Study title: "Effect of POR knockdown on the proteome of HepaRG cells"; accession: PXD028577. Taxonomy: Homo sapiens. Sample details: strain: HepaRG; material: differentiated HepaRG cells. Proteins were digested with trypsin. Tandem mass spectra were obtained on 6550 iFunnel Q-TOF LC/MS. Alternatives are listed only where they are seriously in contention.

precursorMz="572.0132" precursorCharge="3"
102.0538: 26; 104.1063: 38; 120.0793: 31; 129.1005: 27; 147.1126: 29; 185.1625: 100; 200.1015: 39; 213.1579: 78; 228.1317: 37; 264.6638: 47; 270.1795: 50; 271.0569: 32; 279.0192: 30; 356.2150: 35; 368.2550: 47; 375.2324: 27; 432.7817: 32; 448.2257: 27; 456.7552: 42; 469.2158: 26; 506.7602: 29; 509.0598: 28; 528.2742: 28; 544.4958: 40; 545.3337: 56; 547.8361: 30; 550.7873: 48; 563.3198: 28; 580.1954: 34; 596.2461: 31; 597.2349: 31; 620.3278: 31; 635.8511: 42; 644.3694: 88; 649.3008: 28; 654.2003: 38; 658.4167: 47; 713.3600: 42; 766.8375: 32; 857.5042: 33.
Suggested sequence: LVTLPVSFAQLK(+43.01)NLK
ID confidence: very weak, 35%
Next best: nothing close
Measured neutral mass: 1713.018 Da
Interpreted peaks: 147.1126: y1 | 545.3337: y4 | 658.4167: y5 | 644.3694: y11++ | 213.1579: b2 | 857.5042: b8 | 129.1005: y1-H2O | 635.8511: y11-NH3++ | 185.1625: a2 | 120.0793: F immonium